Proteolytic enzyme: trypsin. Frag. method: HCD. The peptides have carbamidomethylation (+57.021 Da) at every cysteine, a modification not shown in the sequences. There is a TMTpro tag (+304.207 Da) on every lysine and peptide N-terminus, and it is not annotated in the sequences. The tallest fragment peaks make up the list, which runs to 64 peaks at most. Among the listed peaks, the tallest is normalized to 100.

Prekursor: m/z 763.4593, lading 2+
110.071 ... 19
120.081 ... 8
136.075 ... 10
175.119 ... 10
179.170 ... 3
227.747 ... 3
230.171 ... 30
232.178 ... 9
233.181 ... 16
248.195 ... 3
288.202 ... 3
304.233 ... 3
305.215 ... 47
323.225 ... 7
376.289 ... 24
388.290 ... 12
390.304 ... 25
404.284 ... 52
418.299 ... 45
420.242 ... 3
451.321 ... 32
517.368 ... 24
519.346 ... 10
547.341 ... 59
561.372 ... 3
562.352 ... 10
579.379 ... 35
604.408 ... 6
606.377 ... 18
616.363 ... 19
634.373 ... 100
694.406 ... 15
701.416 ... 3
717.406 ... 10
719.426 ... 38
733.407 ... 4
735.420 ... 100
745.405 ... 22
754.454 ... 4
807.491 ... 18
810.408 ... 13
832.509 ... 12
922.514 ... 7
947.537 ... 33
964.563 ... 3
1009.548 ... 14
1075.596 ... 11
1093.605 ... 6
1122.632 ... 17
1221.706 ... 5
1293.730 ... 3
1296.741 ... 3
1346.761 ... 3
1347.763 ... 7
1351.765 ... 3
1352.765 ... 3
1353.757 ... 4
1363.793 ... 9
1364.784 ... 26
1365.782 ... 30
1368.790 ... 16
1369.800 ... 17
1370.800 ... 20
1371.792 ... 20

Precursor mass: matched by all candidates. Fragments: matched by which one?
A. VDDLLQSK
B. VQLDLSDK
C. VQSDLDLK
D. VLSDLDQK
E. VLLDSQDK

Best fit: D
Ion types: b and y; matched: 4 for A, 4 for B, 4 for C, 13 for D and 8 for E.

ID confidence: very strong, 99%
Identified fragments:
m/z 305.215: whole tag
m/z 376.289: a1
m/z 404.284: b1
m/z 451.321: y1
m/z 517.368: b2
m/z 561.372: y2-H2O
m/z 562.352: y2-NH3
m/z 579.379: y2
m/z 694.406: y3
m/z 701.416: b4-H2O
m/z 719.426: b4
m/z 754.454: p-H2O++
m/z 807.491: y4
m/z 832.509: b5
m/z 922.514: y5
m/z 947.537: b6
m/z 1009.548: y6
m/z 1075.596: b7
m/z 1122.632: y7